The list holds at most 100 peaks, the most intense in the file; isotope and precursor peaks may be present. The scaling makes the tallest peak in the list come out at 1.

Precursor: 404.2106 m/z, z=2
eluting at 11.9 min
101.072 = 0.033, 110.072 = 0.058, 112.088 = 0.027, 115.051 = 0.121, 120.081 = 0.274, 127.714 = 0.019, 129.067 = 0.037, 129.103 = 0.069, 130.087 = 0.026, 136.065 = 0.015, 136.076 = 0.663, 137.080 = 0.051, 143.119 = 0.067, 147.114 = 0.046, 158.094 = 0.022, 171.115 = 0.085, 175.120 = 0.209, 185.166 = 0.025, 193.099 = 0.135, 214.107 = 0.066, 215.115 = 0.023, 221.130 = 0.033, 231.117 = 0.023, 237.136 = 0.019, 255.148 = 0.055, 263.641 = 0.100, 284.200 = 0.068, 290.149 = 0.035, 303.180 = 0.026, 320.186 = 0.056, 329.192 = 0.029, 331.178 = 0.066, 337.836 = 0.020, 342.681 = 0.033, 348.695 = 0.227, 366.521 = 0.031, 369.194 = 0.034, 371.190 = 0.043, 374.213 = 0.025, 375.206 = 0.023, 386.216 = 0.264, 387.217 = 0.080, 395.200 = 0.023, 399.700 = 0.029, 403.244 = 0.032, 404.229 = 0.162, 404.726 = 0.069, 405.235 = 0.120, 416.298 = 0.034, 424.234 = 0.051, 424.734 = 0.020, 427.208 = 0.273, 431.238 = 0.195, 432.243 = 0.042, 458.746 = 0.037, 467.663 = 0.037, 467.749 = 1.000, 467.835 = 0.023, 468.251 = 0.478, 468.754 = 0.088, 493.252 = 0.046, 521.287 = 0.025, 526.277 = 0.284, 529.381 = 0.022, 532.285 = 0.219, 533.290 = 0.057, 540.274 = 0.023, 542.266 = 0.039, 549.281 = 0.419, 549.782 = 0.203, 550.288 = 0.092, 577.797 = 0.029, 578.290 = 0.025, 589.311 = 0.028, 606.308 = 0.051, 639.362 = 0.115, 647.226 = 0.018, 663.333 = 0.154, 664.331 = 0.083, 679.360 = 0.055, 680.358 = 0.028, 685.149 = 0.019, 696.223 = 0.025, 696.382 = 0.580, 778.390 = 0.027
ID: GAFTGAQR
Match probability: 55%
Other possibilities: GAFTGAGAR (30%); other (15%)
Different peptides fit this precursor.
Observed mass: 806.407 Da
Fragment ions for the first candidate: 120.081 [imm. F]; 532.285 [y5]; 175.120 [y1]; 431.238 [y4]; 331.178 [y6-H2O++]; 533.290 [y5 13C]; 679.360 [y6]; 432.243 [y4 13C]; 129.067 [b2]; 101.072 [a2]; 680.358 [y6 13C]; 112.088 [imm. R-NH3]; 303.180 [y2]; 374.213 [y3]; 158.094 [y1-NH3]

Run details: Recorded for this sample: material: cells; genotype: wild type; treatment: electron donor: methanol; dose: 20 mM; medium: sulfate basal medium with cobalt and vitamin B12; time: mid-exponential phase. Digestion was done with trypsin. Instrument = Orbitrap Exploris 480; fragmentation = HCD.